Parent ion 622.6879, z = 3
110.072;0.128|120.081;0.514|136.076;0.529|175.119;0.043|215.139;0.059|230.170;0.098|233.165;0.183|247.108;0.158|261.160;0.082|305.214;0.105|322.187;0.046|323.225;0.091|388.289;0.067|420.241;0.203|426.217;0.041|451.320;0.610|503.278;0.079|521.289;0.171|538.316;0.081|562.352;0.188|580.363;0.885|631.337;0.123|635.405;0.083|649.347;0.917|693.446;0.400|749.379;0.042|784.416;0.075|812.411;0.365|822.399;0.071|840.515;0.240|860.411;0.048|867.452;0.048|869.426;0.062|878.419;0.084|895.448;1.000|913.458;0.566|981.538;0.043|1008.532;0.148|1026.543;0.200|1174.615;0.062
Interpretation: (+304.21)-DTQYTLFIEK(+304.21)
Confidence: 0.99
Formula: C74[13C]14H138N14[15N]4O25
Monoisotopic mass: 1865.0432 Da
Explained intensity: 86%
Backbone bonds with an ion: 9 of 9
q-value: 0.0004
From protein: LOW QUALITY PROTEIN: coiled-coil domain-containing protein 141 (CCDC141, A0A9F2N2T5)
Protein positions: 1476-1485
Protein's organism: Python bivittatus
Ions assigned:
ion	m/z
imm F	120.081
imm Y	136.076
int(TL)	215.139
int(LF-CO)	233.165
int(LF)	261.160
cleaved tag	305.214
b1	420.241
y1	451.320
b2-H2O	503.278
b2	521.289
y2-H2O	562.352
y2	580.363
b3-H2O	631.337
b3	649.347
y3	693.446
a4	784.416
b4	812.411
y4	840.515
b5-H2O	895.448
b5	913.458
b6-H2O	1008.532
b6	1026.543

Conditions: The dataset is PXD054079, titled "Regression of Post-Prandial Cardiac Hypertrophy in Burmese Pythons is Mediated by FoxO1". Derived from Python bivittatus. Sample conditions: material: heart ventricle tissue; mixed: pooled feeding timepoints (TMT multiplex). The protein sample was treated with trypsin for digestion. Data acquired on Q Exactive HF-X. Note that fragments of known charge are reported as if singly charged.